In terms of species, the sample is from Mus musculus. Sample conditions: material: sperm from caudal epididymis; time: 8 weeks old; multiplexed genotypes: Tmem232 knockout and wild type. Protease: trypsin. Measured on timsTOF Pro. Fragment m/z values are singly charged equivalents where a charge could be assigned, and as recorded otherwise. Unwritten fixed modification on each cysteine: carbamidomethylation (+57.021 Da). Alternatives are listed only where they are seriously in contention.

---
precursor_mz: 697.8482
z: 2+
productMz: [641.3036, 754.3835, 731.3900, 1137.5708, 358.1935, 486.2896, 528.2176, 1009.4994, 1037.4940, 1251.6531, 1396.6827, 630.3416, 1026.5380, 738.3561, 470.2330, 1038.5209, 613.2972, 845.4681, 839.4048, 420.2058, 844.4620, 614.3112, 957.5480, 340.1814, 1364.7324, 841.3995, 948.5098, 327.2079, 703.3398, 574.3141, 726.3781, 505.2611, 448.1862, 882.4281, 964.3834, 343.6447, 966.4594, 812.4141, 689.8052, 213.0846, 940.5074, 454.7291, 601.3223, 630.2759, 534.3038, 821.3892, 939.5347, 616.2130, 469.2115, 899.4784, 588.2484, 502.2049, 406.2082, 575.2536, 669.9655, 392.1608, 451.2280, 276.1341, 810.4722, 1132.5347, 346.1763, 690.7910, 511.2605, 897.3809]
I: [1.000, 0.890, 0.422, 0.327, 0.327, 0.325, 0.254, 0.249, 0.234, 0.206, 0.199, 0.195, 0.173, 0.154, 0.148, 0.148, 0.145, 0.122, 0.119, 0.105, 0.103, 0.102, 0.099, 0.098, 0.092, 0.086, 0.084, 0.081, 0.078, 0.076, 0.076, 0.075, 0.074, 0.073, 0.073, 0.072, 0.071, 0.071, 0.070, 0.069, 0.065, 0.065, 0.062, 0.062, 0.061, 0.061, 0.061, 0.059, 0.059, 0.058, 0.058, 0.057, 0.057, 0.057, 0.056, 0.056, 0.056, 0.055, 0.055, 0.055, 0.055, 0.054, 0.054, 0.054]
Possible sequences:
  NFEHLIPDAPEL: 0.55
Assignments: 641.3036 b5 | 754.3835 b6 | 358.1935 y3 | 528.2176 b4 | 1009.4994 a9 | 1037.4940 b9 | 340.1814 y3-H2O | 966.4594 b8